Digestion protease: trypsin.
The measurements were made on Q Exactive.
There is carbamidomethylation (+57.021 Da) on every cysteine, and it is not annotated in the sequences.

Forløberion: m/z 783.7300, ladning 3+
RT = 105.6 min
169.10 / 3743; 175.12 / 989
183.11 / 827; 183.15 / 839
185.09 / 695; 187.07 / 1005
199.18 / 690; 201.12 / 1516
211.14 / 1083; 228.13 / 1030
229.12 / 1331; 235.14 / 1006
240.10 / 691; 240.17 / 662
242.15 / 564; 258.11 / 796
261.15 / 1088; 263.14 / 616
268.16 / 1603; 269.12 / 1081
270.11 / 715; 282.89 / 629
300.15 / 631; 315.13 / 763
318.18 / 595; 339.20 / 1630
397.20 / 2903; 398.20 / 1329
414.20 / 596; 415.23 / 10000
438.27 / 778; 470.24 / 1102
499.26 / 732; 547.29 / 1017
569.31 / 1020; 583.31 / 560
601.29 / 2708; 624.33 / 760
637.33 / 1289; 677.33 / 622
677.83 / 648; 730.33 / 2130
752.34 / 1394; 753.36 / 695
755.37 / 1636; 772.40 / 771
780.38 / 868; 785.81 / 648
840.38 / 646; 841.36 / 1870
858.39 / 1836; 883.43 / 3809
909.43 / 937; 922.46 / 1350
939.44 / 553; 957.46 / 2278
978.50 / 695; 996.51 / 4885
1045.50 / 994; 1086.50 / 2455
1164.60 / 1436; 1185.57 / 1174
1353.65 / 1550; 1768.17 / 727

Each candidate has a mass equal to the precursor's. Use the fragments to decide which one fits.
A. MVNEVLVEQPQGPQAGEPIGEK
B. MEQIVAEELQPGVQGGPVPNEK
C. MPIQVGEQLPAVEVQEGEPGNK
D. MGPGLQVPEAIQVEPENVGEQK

MPIQVGEQLPAVEVQEGEPGNK, option C.

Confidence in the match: almost certain, 99%
Explained peaks: 169.10 is PA internal, 183.15 is PI-CO internal, 187.07 is GE internal, 201.12 is VE-CO internal, 211.14 is PI internal, 228.13 is QV internal, 229.12 is VE internal, 240.10 is EQ-H2O internal, 242.15 is IQ internal, 258.11 is EQ internal, 261.15 is y2, 268.16 is PAV internal, 269.12 is PGN internal, 300.15 is AVE internal, 315.13 is GEQ internal, 318.18 is y3, 339.20 is PIQ internal, 397.20 is PAVE internal, 398.20 is y4-NH3, 414.20 is QVGE internal, 415.23 is y4, 438.27 is PIQV internal, 470.24 is b4, 569.31 is b5, 601.29 is y6, 624.33 is PIQVGE internal, 677.33 is y13++, 677.83 is y13++ iso1, 730.33 is y7, 755.37 is b7, 840.38 is y8-H2O, 841.36 is y8-NH3, 858.39 is y8, 883.43 is b8, 939.44 is y9-H2O, 957.46 is y9, 978.50 is b9-H2O, 996.51 is b9, 1086.50 is y10, 1164.60 is b11, 1185.57 is y11, 1353.65 is y13